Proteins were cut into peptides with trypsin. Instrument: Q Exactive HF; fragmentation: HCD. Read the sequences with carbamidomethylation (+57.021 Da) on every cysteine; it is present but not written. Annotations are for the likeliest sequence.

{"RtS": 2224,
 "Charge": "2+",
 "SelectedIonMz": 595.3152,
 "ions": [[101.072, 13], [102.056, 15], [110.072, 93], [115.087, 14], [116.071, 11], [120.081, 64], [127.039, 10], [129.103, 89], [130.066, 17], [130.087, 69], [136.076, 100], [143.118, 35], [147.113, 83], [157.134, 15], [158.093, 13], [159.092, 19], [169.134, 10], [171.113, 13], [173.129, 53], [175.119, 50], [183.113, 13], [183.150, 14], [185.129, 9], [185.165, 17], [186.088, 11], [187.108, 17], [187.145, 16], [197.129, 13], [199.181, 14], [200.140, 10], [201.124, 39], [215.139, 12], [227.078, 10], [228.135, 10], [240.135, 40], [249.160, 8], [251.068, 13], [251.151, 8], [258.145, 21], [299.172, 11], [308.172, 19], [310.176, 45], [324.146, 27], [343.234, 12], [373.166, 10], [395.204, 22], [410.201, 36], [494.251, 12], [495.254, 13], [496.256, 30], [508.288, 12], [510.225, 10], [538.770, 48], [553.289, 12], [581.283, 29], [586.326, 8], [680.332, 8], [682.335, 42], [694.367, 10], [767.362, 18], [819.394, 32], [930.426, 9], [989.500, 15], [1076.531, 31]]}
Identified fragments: [(147.113, "y1"), (310.176, "y2"), (496.256, "y3"), (682.335, "y4"), (819.394, "y5"), (410.201, "y5^2+"), (989.500, "y7"), (495.254, "y7^2+"), (1076.531, "y8"), (538.770, "y8^2+"), (201.124, "b2"), (258.145, "b3"), (508.288, "b5"), (694.367, "b6"), (129.103, "y1-H2O"), (130.087, "y1-NH3"), (183.113, "b2-H2O"), (240.135, "b3-H2O"), (173.129, "a2"), (143.118, "internal GI-CO"), (171.113, "internal GI"), (251.151, "internal IH"), (308.172, "internal GIH"), (324.146, "internal HW"), (373.166, "internal WW"), (395.204, "internal SGIH"), (494.251, "internal GIHW"), (510.225, "internal HWW"), (110.072, "Imm-H"), (136.076, "Imm-Y"), (159.092, "Imm-W")]
Matches:
  ISGIHWWYK: 0.99
Modifications: none
Theoretical neutral mass: 1188.6080 Da
Mass error: +6.6 ppm
Explained intensity: 68%
Bond coverage: 8 of 8
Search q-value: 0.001
Neutral mass: 1188.616 Da
Order not shown by the fragments: none